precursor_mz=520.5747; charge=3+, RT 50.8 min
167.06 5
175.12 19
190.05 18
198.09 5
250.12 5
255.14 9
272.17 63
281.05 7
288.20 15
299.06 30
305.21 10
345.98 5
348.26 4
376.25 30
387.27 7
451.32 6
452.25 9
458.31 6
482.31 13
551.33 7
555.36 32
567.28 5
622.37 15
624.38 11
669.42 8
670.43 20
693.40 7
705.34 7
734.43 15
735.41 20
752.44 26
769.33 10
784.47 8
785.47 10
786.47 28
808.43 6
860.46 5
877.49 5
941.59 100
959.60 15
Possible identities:
- (+304.21)-M(+15.99)DSDAAS(+79.97)PLPR (prob. 99%)
Modifications: a TMTpro tag on the N-terminus, oxidation on M1 and phosphorylation on S7; Calculated monoisotopic mass: 1558.7023 Da; Protein: Pleckstrin homology-like domain family B member 1 (Phldb1, Q6PDH0); Protein positions: 970-980; Measured neutral mass: 1558.702 Da; Order not shown by the fragments: S3-D4, A5-S7, P8-L9
Peak annotations: y1 (175.12), y2-NH3 (255.14), y2 (272.17), intact tag (305.21), b1 (452.25), y4 (482.31), y5-H3PO4 (551.33), b2 (567.28), y6-H3PO4 (622.37), y7-H3PO4 (693.40), b4-CH4SO (705.34), b4 (769.33), y8-H3PO4 (808.43)

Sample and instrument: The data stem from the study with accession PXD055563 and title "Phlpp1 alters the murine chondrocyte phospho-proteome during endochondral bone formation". The sample was obtained from Mus musculus. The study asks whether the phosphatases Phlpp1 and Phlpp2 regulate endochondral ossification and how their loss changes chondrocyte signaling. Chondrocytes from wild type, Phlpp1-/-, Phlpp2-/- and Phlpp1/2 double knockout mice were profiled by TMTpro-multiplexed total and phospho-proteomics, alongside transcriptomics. Recorded for this sample: material: chondrocytes; extract: phosphopeptide enriched (Fe-NTA); fraction: 04. The sample was digested using trypsin. Which instrument? Orbitrap Fusion Lumos.